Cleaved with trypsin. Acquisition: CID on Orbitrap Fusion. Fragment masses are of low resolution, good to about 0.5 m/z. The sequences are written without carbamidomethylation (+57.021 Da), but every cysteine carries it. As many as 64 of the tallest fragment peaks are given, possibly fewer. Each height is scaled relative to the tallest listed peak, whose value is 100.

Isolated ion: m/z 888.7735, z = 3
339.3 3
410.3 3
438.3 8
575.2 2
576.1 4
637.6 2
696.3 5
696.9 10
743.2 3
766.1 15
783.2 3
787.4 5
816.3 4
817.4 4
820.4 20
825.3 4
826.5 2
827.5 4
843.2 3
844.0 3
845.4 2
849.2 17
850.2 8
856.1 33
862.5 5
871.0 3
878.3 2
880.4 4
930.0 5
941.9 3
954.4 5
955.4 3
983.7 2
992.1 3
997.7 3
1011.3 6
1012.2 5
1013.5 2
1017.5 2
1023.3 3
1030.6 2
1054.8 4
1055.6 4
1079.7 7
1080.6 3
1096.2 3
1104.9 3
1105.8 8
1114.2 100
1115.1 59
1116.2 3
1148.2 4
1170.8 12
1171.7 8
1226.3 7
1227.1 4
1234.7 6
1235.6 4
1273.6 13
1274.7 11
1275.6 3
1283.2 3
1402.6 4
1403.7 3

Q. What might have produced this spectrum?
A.
1. VPQIPFGSSVHIEPYTELYHYST (prob. 99%)

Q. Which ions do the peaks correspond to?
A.
b(4) 438.3
b(20) 3+ 766.1
b(21) 3+ 820.4
b(22) 3+ 849.2
y(22) 3+ 856.1
y(17) 2+ 992.1
y(8) 1013.5
b(19) 2+ 1079.7
y(19) 2+ 1114.2
b(20) 2+ 1148.2
y(20) 2+ 1170.8
y(10) 1273.6
y(10) isotope 1274.7
y(22) 2+ 1283.2
y(11) 1402.6
y(11) isotope 1403.7

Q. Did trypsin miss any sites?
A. The peptide contains none.

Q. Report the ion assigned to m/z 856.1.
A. m/z 856.1 is assigned as y(22) 3+, that is, the last 22 residues (PQIPFGSSVHIEPYTELYHYST), charge 3+.